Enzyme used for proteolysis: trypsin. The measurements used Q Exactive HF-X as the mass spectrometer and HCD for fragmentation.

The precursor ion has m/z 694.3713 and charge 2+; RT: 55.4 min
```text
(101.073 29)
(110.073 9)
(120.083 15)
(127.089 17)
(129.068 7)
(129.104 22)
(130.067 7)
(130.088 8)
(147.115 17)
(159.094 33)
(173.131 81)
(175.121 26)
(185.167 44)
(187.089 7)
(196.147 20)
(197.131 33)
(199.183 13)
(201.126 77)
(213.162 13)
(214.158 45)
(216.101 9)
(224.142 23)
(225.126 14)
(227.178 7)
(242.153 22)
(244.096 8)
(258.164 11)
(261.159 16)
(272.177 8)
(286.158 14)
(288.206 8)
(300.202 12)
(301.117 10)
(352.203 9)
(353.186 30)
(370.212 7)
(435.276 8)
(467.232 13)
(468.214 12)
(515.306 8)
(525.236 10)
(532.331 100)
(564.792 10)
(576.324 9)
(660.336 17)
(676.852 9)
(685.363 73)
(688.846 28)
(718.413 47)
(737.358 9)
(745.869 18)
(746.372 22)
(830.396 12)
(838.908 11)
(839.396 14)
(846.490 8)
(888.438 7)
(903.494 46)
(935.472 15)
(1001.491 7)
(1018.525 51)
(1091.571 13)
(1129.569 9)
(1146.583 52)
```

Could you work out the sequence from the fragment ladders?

The precursor m/z of 694.3713 at charge 2+ translates to a neutral mass of 1386.728 Da.

In the y series, reading runs from the C-terminus and begins at water plus a proton (19.018):
y1 175.121: +156.103 = R
y2 288.206: +113.085 = L/I
y3 435.276: +147.070 = F
y4 532.331: +97.055 = P
y5 718.413: +186.082 = W
y7 903.494: +185.081 = possibly A + N, or G + Q (order not shown)
y8 1018.525: +115.031 = D
y9 1146.583: +128.058 = Q
What is left from the last y ion to MH+: 241.15 = possibly L/I + Q (order not shown)

b ladder, read from the N-terminal end, beginning with a proton (1.007):
b2 242.153: +241.146 = possibly L/I + Q (order not shown)
b3 370.212: +128.059 = Q

Reading, N- to C-terminus: {241.146}QD{185.081}WPFLR (unresolved stretches are given as masses). Any L could be I.

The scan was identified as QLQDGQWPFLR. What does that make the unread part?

The gap of 241.146 is QL, calculated 241.143.
The gap of 185.081 is GQ, calculated 185.080.
The peptide's calculated mass is 1386.704 Da.

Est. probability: 0.99
Peak labels: y1 at 175.121 | y2 at 288.206 | y3 at 435.276 | y4 at 532.331 | y5 at 718.413 | y7 at 903.494 | y8 at 1018.525 | y9 at 1146.583 | b2 at 242.153 | b3 at 370.212 | y4-NH3 at 515.306 | y8-NH3 at 1001.491 | y9-H2O^2 at 564.792 | b2-H2O at 224.142 | b2-NH3 at 225.126 | b3-H2O at 352.203 | b3-NH3 at 353.186 | b4-H2O at 467.232 | b4-NH3 at 468.214 | b5-NH3 at 525.236 | a1 at 101.073 | a2 at 214.158 | precursor-H2O^2 at 685.363 | QD-CO internal at 216.101 | QD internal at 244.096 | QDG internal at 301.117 | imm(F) at 120.083 | imm(W) at 159.094